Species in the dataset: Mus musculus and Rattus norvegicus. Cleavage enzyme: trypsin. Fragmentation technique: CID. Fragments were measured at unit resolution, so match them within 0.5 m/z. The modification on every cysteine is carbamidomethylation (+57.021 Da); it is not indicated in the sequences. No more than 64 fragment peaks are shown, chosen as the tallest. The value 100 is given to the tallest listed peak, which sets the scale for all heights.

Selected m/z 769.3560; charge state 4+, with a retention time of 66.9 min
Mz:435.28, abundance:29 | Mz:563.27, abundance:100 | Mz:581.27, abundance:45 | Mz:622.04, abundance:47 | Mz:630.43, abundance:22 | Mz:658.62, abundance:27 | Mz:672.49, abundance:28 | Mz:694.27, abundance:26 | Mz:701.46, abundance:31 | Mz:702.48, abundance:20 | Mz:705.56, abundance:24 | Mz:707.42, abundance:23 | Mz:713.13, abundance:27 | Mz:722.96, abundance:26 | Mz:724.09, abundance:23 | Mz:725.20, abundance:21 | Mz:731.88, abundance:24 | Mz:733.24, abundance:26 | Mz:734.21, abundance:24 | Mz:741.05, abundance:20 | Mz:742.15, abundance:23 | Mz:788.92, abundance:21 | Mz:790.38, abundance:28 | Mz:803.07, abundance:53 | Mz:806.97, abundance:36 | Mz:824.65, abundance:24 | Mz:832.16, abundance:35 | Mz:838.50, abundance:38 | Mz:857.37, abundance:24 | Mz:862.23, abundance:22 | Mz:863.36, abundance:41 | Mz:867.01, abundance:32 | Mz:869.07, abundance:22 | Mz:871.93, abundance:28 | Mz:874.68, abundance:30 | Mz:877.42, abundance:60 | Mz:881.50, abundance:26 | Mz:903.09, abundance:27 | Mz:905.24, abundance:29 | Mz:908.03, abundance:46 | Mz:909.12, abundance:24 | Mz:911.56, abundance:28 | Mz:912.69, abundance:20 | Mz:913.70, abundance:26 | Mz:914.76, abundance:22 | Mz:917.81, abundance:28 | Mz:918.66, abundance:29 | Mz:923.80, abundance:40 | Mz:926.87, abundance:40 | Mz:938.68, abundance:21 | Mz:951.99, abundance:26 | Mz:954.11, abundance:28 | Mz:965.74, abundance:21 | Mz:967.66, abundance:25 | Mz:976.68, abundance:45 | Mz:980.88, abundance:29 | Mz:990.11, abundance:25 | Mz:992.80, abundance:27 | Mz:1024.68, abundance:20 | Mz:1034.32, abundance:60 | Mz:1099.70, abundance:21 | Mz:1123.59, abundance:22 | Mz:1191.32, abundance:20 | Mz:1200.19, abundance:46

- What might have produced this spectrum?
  {"LKEAQNTCAMLTTFNEVDMSNIQEMR": "very strong"}

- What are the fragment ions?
  y4 563.27
b18²⁺ 1034.32
y7 877.42
b21²⁺ 1200.19
y15²⁺ 908.03
b17²⁺ 976.68
b16²⁺ 926.87
y13²⁺ 806.97
y3 435.28
y6 790.38
b13-H2O²⁺ 722.96
b13²⁺ 731.88
y14²⁺ 857.37
y9 1123.59
b19²⁺ 1099.70

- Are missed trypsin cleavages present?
  1; cleavage was missed after K2.

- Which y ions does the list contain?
  y3, y4, y6, y7, y9, y13, y14 and y15.

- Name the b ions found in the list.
  b13, b16, b17, b18, b19 and b21.